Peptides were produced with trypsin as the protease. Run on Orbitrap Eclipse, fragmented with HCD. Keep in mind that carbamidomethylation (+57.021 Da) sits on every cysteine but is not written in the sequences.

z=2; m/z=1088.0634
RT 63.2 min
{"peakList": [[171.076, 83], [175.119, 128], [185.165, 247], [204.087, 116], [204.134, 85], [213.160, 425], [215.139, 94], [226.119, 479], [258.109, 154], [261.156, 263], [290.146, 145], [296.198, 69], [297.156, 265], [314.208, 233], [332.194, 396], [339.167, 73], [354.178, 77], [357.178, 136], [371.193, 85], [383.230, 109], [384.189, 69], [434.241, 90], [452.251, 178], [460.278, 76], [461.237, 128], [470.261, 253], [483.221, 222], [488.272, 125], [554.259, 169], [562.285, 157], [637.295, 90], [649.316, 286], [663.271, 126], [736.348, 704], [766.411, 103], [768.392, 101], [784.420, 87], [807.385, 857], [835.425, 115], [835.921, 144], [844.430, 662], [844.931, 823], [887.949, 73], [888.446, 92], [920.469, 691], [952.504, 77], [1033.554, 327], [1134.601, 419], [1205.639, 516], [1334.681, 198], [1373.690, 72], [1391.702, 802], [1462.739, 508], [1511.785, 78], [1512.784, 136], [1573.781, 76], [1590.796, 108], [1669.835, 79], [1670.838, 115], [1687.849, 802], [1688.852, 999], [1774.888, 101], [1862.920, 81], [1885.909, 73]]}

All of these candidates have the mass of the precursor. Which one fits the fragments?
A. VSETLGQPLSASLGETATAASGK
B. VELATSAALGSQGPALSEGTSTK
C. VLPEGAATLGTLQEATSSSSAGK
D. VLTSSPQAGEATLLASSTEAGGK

D

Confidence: almost certain
Marked peaks:
1688.852  y18 iso1
807.385  y9
844.931  y18(2+) iso1
1391.702  y15
1687.849  y18
736.348  y8
920.469  y10
844.430  y18(2+)
1205.639  y13
1462.739  y16
226.119  int PQ
213.160  b2
1134.601  y12
332.194  y4
1033.554  y11
649.316  y7
297.156  int PQA
261.156  y3
470.261  b5-18
185.165  a2
314.208  b3
483.221  int PQAGE
1334.681  y14
554.259  int PQAGEA
562.285  y6
258.109  int AGE
835.921  y18-17(2+)
461.237  y5
488.272  b5
1670.838  y18-17
835.425  y18-18(2+)
383.230  b4-18
1590.796  y17
766.411  b8-18
1774.888  y19
215.139  int LT
888.446  y19(2+) iso1
784.420  b8
204.134  y2
1669.835  y18-18
354.178  int PQAG
1573.781  y17-17
460.278  a5
887.949  y19(2+)
1373.690  y15-18
384.189  int SPQA
296.198  b3-18